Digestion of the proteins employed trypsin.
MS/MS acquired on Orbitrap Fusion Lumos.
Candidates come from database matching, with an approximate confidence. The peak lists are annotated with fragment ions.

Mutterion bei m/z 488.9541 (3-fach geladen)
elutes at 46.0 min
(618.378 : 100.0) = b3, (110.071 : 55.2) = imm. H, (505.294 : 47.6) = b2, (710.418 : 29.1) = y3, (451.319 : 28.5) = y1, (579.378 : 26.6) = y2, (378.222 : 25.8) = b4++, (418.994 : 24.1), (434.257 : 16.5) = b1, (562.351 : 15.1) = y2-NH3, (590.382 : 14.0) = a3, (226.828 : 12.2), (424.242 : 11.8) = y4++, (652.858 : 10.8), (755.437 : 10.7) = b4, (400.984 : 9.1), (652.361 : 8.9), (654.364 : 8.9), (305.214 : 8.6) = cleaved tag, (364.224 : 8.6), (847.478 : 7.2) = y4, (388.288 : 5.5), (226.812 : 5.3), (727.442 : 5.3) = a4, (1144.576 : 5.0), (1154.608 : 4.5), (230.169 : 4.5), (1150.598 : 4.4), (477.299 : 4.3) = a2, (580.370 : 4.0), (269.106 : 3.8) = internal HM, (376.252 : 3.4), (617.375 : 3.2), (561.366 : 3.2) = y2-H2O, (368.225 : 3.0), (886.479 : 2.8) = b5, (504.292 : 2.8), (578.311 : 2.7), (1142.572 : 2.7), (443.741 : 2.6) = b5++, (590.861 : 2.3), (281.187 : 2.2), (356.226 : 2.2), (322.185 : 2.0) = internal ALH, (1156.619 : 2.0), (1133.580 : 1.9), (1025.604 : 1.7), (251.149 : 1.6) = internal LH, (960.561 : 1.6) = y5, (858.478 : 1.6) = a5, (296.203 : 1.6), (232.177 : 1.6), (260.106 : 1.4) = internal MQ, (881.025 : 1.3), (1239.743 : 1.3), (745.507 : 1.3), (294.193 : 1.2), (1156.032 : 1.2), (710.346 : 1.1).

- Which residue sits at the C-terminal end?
  K (lysine).

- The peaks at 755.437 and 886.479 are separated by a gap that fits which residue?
  Observed difference: 131.042. Matching residue: methionine (M). Residue mass: 131.040.

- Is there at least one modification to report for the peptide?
  Yes, the peptide is modified: a TMTpro tag on the N-terminus and a TMTpro tag on K7.

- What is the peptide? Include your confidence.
  [TMTpro]-EALHMQK[TMTpro]
Posterior probability: 99%

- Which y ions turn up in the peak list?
  y1, y2, y3, y4 and y5.